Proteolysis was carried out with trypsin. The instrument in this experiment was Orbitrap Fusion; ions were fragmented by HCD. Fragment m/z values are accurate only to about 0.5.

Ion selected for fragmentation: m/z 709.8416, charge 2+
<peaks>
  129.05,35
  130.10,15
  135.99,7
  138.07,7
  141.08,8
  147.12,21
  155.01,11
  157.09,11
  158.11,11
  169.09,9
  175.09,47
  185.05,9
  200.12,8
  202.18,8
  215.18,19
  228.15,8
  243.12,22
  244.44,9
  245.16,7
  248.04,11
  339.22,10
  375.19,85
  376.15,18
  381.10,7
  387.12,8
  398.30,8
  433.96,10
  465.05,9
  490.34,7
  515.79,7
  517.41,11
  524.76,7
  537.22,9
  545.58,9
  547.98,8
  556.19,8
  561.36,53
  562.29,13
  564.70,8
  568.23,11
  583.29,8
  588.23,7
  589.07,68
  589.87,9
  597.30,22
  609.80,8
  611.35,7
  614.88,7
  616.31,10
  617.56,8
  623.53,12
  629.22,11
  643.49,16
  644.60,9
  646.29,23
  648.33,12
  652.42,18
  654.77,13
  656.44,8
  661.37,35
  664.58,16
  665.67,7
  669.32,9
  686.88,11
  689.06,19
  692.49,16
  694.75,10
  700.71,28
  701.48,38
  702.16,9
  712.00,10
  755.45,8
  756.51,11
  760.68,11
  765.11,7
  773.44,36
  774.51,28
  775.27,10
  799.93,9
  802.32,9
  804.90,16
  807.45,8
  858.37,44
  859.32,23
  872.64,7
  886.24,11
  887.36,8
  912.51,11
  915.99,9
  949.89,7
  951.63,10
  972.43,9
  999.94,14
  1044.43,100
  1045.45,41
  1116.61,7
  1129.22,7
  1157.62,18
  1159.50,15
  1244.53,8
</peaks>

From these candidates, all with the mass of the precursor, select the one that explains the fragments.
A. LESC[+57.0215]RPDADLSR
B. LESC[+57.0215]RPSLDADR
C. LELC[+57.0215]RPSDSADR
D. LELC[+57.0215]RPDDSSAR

Candidate A.

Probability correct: 99%
Ions assigned:
157.09  y1-H2O
175.09  y1
215.18  a2
243.12  b2
245.16  y2-NH3
375.19  y3
376.15  y3 13C
387.12  y7(2+)
561.36  y5
562.29  y5 13C
589.07  y10(2+)
629.22  b5-NH3
646.29  b5
700.71  p-H2O(2+)
755.45  y7-H2O
773.44  y7
858.37  b7
859.32  b7 13C
1044.43  b9
1045.45  b9 13C
1157.62  b10
1159.50  y10-NH3
1244.53  b11